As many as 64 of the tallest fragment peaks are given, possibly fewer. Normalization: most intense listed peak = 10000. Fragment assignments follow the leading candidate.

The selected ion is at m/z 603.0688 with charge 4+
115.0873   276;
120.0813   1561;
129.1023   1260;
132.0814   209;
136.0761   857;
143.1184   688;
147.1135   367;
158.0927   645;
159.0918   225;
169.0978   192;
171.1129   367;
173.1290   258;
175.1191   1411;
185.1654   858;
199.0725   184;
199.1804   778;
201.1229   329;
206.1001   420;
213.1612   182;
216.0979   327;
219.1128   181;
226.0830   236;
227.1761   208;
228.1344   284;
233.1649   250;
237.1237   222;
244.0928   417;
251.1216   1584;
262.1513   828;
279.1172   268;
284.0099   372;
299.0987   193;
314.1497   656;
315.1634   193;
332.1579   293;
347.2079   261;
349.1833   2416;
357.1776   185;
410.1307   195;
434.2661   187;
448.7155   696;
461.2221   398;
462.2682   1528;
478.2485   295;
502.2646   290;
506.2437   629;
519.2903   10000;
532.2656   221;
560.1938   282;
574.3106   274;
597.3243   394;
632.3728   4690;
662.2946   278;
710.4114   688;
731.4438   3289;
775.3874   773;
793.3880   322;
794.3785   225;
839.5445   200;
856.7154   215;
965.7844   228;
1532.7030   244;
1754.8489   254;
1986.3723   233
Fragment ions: F immonium (120.0813), internal LG-CO (143.1184), y1-NH3 (158.0927), internal LG (171.1129), internal SI-CO (173.1290), y1 (175.1191), internal VL-CO (185.1654), internal II-CO (199.1804), internal SI (201.1229), internal VL (213.1612), internal NE-CO (216.0979), internal FA (219.1128), internal NE-H2O (226.0830), internal II (227.1761), internal LN (228.1344), internal NE (244.0928), a2 (251.1216), y2 (262.1513), b2 (279.1172), y3-NH3 (332.1579), y3 (349.1833), internal LNE (357.1776), y4 (462.2682), a5 (478.2485), y5-NH3 (502.2646), b5 (506.2437), y5 (519.2903), y6 (632.3728), b7-H2O (662.2946), y7 (731.4438), b8-H2O (775.3874), b8 (793.3880)
Assignment: MFAGVSSIILNEDNSVVLGISSR selected as M+1
Match confidence: 90%
Lower-ranked matches: -
Mods: none; Elemental formula: C104H174N28O35S; Monoisotopic mass: 2407.2417 Da; Share of listed intensity explained: 77%; Bonds covered: 10 of 22; Source protein: Cytoplasmic dynein 1 heavy chain 1 (DYNC1H1, Q14204); Position in protein: 1657-1679; Organism: Homo sapiens; Neutral mass: 2408.246 Da (M+1 peak)

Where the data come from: The sample analysed here came from Homo sapiens. Enzyme used for proteolysis: trypsin. Peptide fragmentation: HCD.